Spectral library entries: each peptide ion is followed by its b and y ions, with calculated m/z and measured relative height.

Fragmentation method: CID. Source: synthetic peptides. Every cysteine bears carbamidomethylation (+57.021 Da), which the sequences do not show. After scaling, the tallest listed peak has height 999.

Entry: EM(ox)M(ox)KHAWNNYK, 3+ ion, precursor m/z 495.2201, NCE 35
m=147.113;h=19 "y1"
m=269.635;h=1 "y4++"
m=277.085;h=11 "b2"
m=310.176;h=13 "y2"
m=345.141;h=25 "b5++"
m=362.674;h=23 "y5++"
m=380.659;h=28 "b6++"
m=398.193;h=226 "y6++"
m=424.121;h=19 "b3"
m=424.219;h=19 "y3"
m=473.699;h=999 "b7++"
m=530.721;h=30 "b8++"
m=530.770;h=30 "y8++"
m=538.262;h=103 "y4"
m=552.216;h=8 "b4"
m=587.742;h=49 "b9++"
m=604.287;h=98 "y9++"
m=669.274;h=167 "b10++"
m=677.805;h=46 "y10++"
m=689.275;h=10 "b5"
m=724.341;h=185 "y5"
m=760.312;h=4 "b6"
m=795.378;h=142 "y6"
m=932.437;h=7 "y7"
m=946.391;h=2 "b7"
m=1174.477;h=1 "b9"

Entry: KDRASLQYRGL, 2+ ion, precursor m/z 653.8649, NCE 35
m=189.123;h=2 "y2"
m=244.129;h=10 "b2"
m=318.677;h=1 "y5++"
m=336.195;h=11 "b6++"
m=345.224;h=15 "y3"
m=375.219;h=3 "y6++"
m=400.225;h=59 "b7++"
m=400.230;h=59 "b3"
m=454.253;h=10 "y8++"
m=471.267;h=23 "b4"
m=481.756;h=23 "b8++"
m=508.288;h=42 "y4"
m=532.304;h=999 "y9++"
m=558.299;h=33 "b5"
m=559.807;h=271 "b9++"
m=588.318;h=172 "b10++"
m=589.817;h=145 "y10++"
m=636.346;h=231 "y5"
m=671.383;h=70 "b6"
m=749.430;h=39 "y6"
m=799.442;h=74 "b7"
m=836.462;h=83 "y7"
m=907.500;h=229 "y8"
m=962.505;h=36 "b8"
m=1063.601;h=8 "y9"
m=1118.607;h=4 "b9"
m=1175.628;h=3 "b10"
m=1178.628;h=15 "y10"

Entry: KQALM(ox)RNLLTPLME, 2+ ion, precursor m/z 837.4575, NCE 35
m=257.161;h=6 "b2"
m=279.101;h=99 "y2"
m=328.198;h=10 "b3"
m=392.185;h=16 "y3"
m=441.282;h=32 "b4"
m=486.276;h=13 "b8++"
m=489.238;h=505 "y4"
m=588.317;h=9 "b5"
m=590.285;h=210 "y5"
m=593.342;h=96 "b10++"
m=617.320;h=14 "y10++"
m=641.869;h=99 "b11++"
m=698.411;h=442 "b12++"
m=703.370;h=30 "y6"
m=709.381;h=58 "y12++"
m=744.419;h=52 "b6"
m=763.931;h=999 "b13++"
m=773.410;h=132 "y13++"
m=816.454;h=56 "y7"
m=858.461;h=31 "b7"
m=930.496;h=31 "y8"
m=971.545;h=95 "b8"
m=1084.630;h=354 "b9"
m=1086.598;h=53 "y9"
m=1185.677;h=620 "b10"
m=1233.633;h=41 "y10"
m=1282.730;h=22 "b11"
m=1346.717;h=21 "y11"
m=1395.814;h=18 "b12"
m=1417.754;h=87 "y12"
m=1526.854;h=7 "b13"
m=1545.813;h=38 "y13"

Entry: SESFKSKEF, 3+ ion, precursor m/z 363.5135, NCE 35
m=166.086;h=225 "y1"
m=212.116;h=10 "y3++"
m=217.082;h=210 "b2"
m=255.632;h=10 "y4++"
m=290.142;h=86 "b5++"
m=295.129;h=36 "y2"
m=304.114;h=44 "b3"
m=319.679;h=114 "y5++"
m=393.213;h=45 "y6++"
m=423.224;h=2 "y3"
m=436.729;h=999 "y7++"
m=451.182;h=34 "b4"
m=462.227;h=206 "b8++"
m=501.251;h=217 "y8++"
m=510.256;h=75 "y4"
m=579.277;h=55 "b5"
m=638.351;h=12 "y5"

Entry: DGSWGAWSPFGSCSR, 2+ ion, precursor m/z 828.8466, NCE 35
m=260.088;h=7 "b3"
m=262.151;h=8 "y2"
m=405.682;h=6 "y7++"
m=422.182;h=37 "y3"
m=446.167;h=16 "b4"
m=449.198;h=5 "y8++"
m=503.188;h=18 "b5"
m=509.214;h=50 "y4"
m=542.237;h=13 "y9++"
m=566.235;h=99 "y5"
m=574.226;h=74 "b6"
m=606.267;h=18 "y11++"
m=699.306;h=151 "y12++"
m=713.304;h=64 "y6"
m=760.305;h=196 "b7"
m=771.333;h=65 "y14++"
m=810.356;h=999 "y7"
m=847.337;h=141 "b8"
m=897.388;h=714 "y8"
m=944.390;h=20 "b9"
m=1083.468;h=350 "y9"
m=1091.458;h=58 "b10"
m=1148.480;h=28 "b11"
m=1154.505;h=89 "y10"
m=1211.526;h=180 "y11"
m=1235.512;h=21 "b12"
m=1395.542;h=14 "b13"
m=1397.606;h=10 "y12"
m=1482.574;h=25 "b14"

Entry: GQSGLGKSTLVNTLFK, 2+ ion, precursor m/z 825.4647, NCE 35
m=273.119;h=13 "b3"
m=294.181;h=144 "y2"
m=330.141;h=19 "b4"
m=358.190;h=6 "b8++"
m=407.265;h=85 "y3"
m=408.714;h=44 "b9++"
m=443.225;h=131 "b5"
m=465.256;h=48 "b10++"
m=468.282;h=4 "y8++"
m=500.246;h=43 "b6"
m=508.313;h=81 "y4"
m=514.790;h=8 "b11++"
m=575.845;h=35 "y10++"
m=604.356;h=133 "y11++"
m=622.336;h=381 "b13++"
m=622.356;h=381 "y5"
m=628.341;h=120 "b7"
m=660.898;h=95 "y12++"
m=678.878;h=31 "b14++"
m=689.409;h=125 "y13++"
m=715.373;h=139 "b8"
m=721.424;h=237 "y6"
m=732.925;h=607 "y14++"
m=752.412;h=87 "b15++"
m=796.954;h=227 "y15++"
m=816.421;h=832 "b9"
m=834.508;h=94 "y7"
m=929.505;h=155 "b10"
m=935.556;h=282 "y8"
m=1022.588;h=999 "y9"
m=1028.573;h=235 "b11"
m=1142.616;h=94 "b12"
m=1150.683;h=224 "y10"
m=1207.704;h=673 "y11"
m=1243.664;h=98 "b13"
m=1320.789;h=86 "y12"
m=1356.748;h=248 "b14"
m=1377.810;h=63 "y13"
m=1464.842;h=93 "y14"
m=1503.817;h=124 "b15"